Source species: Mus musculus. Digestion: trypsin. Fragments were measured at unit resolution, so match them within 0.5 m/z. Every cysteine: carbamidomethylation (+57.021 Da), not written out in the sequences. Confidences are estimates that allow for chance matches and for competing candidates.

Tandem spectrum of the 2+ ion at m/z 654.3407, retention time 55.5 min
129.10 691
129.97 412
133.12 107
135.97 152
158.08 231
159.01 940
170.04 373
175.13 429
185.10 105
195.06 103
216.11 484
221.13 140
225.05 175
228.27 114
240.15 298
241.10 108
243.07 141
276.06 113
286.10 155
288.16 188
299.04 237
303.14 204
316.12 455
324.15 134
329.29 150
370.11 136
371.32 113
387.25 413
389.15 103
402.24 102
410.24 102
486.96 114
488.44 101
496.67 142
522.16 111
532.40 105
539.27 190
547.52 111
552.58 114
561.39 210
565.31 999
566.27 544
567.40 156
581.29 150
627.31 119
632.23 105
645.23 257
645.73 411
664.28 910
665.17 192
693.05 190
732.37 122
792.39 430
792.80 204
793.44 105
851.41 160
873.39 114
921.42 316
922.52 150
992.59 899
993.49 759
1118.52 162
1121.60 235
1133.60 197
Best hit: WEAEKVYVQR
Confidence: confident
Modified residues: none
Intensity explained: 43%
Bond coverage: 9 of 9
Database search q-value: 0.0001
From protein: Zinc-alpha-2-glycoprotein (Azgp1, Q64726)
Species: Mus musculus
Residues whose order the peaks leave open: none
Identified fragments: 565.31 is y4; 664.28 is y5; 992.59 is y8; 316.12 is b2; 792.39 is y6; 175.13 is y1; 387.25 is b3; 645.73 is prec-H2O(2+); 921.42 is y7; 1121.60 is y9; 158.08 is y1-NH3; 561.39 is y9(2+); 303.14 is y2; 1133.60 is b9; 665.17 is y5 iso1; 288.16 is a2; 135.97 is immonium Y; 922.52 is y7 iso1; 627.31 is b5-NH3; 402.24 is y3